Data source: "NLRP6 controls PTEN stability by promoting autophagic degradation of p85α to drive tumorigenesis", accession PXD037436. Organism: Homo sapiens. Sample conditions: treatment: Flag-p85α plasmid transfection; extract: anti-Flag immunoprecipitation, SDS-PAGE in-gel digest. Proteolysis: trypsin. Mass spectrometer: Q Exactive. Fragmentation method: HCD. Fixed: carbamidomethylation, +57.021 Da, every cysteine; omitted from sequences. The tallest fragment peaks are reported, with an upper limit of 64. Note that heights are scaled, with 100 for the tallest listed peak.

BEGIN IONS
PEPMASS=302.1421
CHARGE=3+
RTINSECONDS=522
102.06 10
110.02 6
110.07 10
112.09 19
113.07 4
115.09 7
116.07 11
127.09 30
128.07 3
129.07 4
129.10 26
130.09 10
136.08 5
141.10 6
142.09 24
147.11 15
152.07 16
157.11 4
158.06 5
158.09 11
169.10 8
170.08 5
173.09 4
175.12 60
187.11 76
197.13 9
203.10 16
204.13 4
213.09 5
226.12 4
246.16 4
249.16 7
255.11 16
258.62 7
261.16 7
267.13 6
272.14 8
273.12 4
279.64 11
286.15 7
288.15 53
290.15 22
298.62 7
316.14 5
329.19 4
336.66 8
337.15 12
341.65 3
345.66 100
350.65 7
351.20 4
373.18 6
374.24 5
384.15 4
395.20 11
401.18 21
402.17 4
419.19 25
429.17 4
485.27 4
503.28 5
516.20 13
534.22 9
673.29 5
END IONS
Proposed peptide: DVDREDR
How sure: confident
Lower-ranked matches: -
PTMs: none
Calculated mass: 903.4046 Da
Precursor error: -0.2 ppm
Matched intensity: 56%
From protein: Eukaryotic translation initiation factor 3 subunit A (EIF3A, Q14152)
Protein's organism: Homo sapiens
Order not fixed by the main ion series: none
Ions assigned:
| m/z | ion |
|---|---|
| 102.06 | E immonium |
| 112.09 | R-NH3 immonium |
| 157.11 | y1-H2O |
| 158.09 | y1-NH3 |
| 175.12 | y1 |
| 187.11 | a2 |
| 272.14 | y2-H2O |
| 273.12 | y2-NH3 |
| 279.64 | y4-NH3(2+) |
| 286.15 | int RE |
| 288.15 | y4(2+) |
| 290.15 | y2 |
| 336.66 | y5-H2O(2+) |
| 337.15 | y5-NH3(2+) |
| 345.66 | y5(2+) |
| 395.20 | y6(2+) |
| 401.18 | y3-H2O |
| 402.17 | y3-NH3 |
| 419.19 | y3 |
| 673.29 | y5-NH3 |